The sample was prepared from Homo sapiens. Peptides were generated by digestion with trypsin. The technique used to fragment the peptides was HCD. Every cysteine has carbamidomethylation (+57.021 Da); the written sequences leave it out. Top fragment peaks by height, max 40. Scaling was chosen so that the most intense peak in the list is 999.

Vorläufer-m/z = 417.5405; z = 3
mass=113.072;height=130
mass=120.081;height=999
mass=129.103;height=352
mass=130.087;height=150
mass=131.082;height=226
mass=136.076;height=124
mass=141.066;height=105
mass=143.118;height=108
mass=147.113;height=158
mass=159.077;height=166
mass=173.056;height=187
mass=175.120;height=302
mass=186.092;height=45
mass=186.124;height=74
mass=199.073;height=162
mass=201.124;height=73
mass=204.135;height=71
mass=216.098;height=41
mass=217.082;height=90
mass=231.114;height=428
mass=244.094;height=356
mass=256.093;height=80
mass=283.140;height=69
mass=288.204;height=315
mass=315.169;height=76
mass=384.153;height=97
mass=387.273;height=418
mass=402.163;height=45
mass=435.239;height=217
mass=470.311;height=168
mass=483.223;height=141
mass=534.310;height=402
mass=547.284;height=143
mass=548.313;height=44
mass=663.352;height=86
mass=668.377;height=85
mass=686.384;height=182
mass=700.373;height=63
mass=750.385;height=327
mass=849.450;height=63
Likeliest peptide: GTDGAVSEM(+15.99)VLR
Estimated confidence: almost certain, 99%
Modifications: oxidation on M9
Error: +1.9 ppm
Matched intensity: 48%
Protein: Protocadherin alpha-9 (PCDHA9, Q9Y5H5)
Taxon: Homo sapiens
Precursor neutral mass: 1249.600 Da
Marked peaks: 175.120 y(1) +R; 288.204 y(2) +L; 387.273 y(3) +V; 534.310 y(4) +M(+15.99); 663.352 y(5) +E; 750.385 y(6) +S; 849.450 y(7) +V; 159.077 b(2) +GT; 402.163 b(5) +DGA; 470.311 y(4)-64; 686.384 y(6)-64; 141.066 b(2)-18; 256.093 b(3)-18; 384.153 b(5)-18; 483.223 b(6)-18; 131.082 a(2); 244.094 int(DGA); 315.169 int(GAVS)